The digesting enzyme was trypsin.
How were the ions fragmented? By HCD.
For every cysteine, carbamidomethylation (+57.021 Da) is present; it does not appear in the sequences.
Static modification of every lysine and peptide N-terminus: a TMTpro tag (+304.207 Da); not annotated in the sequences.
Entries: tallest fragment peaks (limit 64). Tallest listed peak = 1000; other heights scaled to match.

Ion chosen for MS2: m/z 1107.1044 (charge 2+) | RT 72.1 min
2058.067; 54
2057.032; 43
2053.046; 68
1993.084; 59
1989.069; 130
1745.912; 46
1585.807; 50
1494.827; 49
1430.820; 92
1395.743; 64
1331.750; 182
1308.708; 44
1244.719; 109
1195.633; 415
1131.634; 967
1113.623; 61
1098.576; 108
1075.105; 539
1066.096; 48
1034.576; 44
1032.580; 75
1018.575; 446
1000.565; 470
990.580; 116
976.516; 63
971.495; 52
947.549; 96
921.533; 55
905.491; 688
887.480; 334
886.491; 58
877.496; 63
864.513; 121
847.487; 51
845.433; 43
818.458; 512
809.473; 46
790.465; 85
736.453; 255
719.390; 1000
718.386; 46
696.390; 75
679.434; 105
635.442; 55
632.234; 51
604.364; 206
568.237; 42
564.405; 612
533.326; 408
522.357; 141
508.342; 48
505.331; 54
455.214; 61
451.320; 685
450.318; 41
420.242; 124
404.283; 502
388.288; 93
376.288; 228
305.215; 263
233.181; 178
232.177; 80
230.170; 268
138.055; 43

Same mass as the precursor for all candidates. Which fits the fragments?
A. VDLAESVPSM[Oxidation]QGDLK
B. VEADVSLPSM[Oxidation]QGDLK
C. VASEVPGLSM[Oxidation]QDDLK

VEADVSLPSM[Oxidation]QGDLK, choice B. Matched fragment ions of the b and y series: 9 for A, 17 for B and 5 for C.

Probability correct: 0.99
Labelled peaks: 719.390: b4 | 1131.634: y8-CH4SO | 905.491: b6 | 451.320: y1 | 564.405: y2 | 1075.105: p-CH4SO^2 | 818.458: b5 | 404.283: b1 | 1000.565: b7-H2O | 1018.575: b7 | 1195.633: y8 | 533.326: b2 | 887.480: b6-H2O | 305.215: intact tag | 736.453: y4 | 376.288: a1 | 604.364: b3 | 1331.750: y10-CH4SO | 864.513: y5 | 990.580: a7 | 1244.719: y9-CH4SO | 1098.576: y7 | 679.434: y3 | 947.549: y6-CH4SO | 1430.820: y11-CH4SO | 790.465: a5 | 1395.743: y10 | 877.496: a6 | 505.331: a2 | 847.487: y5-NH3 | 632.234: PSM[Oxidation]QGD internal | 1585.807: b13-CH4SO | 1494.827: y11 | 1034.576: y7-CH4SO | 1308.708: y9